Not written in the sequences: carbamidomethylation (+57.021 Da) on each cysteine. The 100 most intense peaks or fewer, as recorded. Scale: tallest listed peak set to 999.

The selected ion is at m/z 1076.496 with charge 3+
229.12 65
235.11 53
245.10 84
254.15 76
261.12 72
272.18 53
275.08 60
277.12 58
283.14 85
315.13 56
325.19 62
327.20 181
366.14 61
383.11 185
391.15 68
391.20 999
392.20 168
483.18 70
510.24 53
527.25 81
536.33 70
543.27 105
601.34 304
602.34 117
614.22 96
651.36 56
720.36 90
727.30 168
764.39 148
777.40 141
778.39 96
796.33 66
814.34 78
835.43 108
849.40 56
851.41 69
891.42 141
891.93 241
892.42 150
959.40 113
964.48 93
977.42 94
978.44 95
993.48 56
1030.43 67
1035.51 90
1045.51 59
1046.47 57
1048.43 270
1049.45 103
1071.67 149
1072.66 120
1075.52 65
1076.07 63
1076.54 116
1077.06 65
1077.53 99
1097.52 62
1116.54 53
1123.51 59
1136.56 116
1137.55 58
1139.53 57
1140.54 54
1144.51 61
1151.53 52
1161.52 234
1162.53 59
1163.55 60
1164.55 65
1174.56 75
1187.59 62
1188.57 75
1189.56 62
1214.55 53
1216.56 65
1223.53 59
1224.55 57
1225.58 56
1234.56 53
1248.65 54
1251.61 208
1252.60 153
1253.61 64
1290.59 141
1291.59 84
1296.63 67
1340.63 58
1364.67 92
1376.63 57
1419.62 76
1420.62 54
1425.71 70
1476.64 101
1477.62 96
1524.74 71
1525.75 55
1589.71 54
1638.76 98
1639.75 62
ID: ESHEMLSYAIEEGINCIDTAEAYPIPM(ox)K
Conf.: near certain
Not ruled out: none
PTMs: oxidation on M27
Elemental formula: C139H215N33O49S3
Matched peaks: 391.20 y3, 601.34 y5, 1048.43 b9, 1161.52 b10, 1251.61 y11, 327.20 y3-CH4SO, 727.30 b6, 392.20 y3 13C, 1252.60 y11 13C, 764.39 y6, 1290.59 b11, 602.34 y5 13C, 1136.56 y10, 959.40 b8-H2O, 835.43 y7, 1476.64 b13, 1638.76 y14, 614.22 b5, 977.42 b8, 964.48 y8, 1364.67 y12, 1035.51 y9, 1291.59 b11 13C, 245.10 PM(ox) internal, 814.34 b7, 1419.62 b12, 261.12 YP internal, 483.18 b4, 1030.43 b9-H2O, 796.33 b7-H2O, 229.12 ID internal, 1253.61 y11 13C2, 1187.59 y11-CH4SO, 275.08 NC internal, 1223.53 b22-H2O++, 1162.53 b10 13C, 1123.51 b20-H2O++, 277.12 y2-NH3, 1137.55 y10 13C, 1589.71 b14, 1420.62 b12 13C, 1234.56 y11-NH3, 235.11 YA internal

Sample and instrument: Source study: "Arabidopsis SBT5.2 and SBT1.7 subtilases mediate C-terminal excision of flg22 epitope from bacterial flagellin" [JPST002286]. Recorded for this sample: organism: Arabidopsis thaliana; strain: Columbia; material: leaf apoplastic fluid; genotype: wild type; extract: Lys-C/trypsin digest. The digest was prepared with trypsin. Peptides were fragmented with HCD and the spectra were recorded on Q Exactive.